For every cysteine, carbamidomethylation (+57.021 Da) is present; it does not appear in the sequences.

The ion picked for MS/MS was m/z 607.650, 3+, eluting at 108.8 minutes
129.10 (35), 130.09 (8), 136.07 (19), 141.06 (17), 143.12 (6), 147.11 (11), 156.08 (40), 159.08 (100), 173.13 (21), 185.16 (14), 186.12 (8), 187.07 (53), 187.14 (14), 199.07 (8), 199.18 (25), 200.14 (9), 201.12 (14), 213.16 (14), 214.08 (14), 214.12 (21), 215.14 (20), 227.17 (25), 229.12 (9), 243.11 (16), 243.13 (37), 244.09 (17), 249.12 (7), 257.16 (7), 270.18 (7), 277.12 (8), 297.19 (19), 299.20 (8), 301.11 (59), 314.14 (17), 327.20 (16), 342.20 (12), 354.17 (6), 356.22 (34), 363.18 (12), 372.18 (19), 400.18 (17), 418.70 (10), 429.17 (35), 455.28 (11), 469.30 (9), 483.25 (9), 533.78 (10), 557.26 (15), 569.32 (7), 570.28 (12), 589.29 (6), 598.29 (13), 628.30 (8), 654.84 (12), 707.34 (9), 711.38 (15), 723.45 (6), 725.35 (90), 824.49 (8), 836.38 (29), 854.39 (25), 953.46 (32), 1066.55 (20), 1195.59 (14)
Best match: DAGGVLLELVEPAKDASH [confident]
Modified residues: none
Chemical formula: C79H129N21O28
Order not shown by the fragments: D1-A2
Fragment matches:
129.10 35 ?
130.09 8 ?
136.07 19 ?
141.06 17 ?
143.12 6 ?
147.11 11 ?
156.08 40 y1
159.08 100 a2
173.13 21 ?
185.16 14 internal VL-CO
186.12 8 ?
187.07 53 b2
187.14 14 ?
199.07 8 ?
199.18 25 internal LL-CO
200.14 9 internal AK
201.12 14 internal VE-CO
213.16 14 internal VL
214.08 14 ?
214.12 21 internal GGV
215.14 20 internal LE-CO
227.17 25 internal LL
229.12 9 internal VE
243.11 16 y2
243.13 37 internal LE
244.09 17 b3
249.12 7 ?
257.16 7 ?
270.18 7 internal GVL
277.12 8 ?
297.19 19 internal PAK
299.20 8 ?
301.11 59 b4
314.14 17 y3
327.20 16 internal GGVL
342.20 12 internal ELV
354.17 6 y7-H2O++
356.22 34 internal LLE
363.18 12 y7++
372.18 19 a5
400.18 17 b5
418.70 10 y8-H2O++
429.17 35 y4
455.28 11 internal VLLE
469.30 9 internal LLEL
483.25 9 internal PAKDA
533.78 10 y10++
557.26 15 y5
569.32 7 ?
570.28 12 ?
589.29 6 y11-H2O++
598.29 13 y11++
628.30 8 y6
654.84 12 y12++
707.34 9 y7-H2O
711.38 15 y13++
723.45 6 ?
725.35 90 y7
824.49 8 ?
836.38 29 y8-H2O
854.39 25 y8
953.46 32 y9
1066.55 20 y10
1195.59 14 y11

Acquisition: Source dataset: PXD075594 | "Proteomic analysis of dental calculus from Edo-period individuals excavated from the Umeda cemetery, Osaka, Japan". Calculus (<10 mg) decalcified with EDTA (Tryps-IN protocol); EDTA supernatant and washed pellet fractions digested with trypsin and Lys-C, C18 StageTip cleanup; LC-MS/MS on Orbitrap Q Exactive Plus. Experimental condition: organism: Homo sapiens; material: dental calculus (archaeological). Proteins were cut into peptides with trypsin. Data were collected with HCD fragmentation on Q Exactive Plus.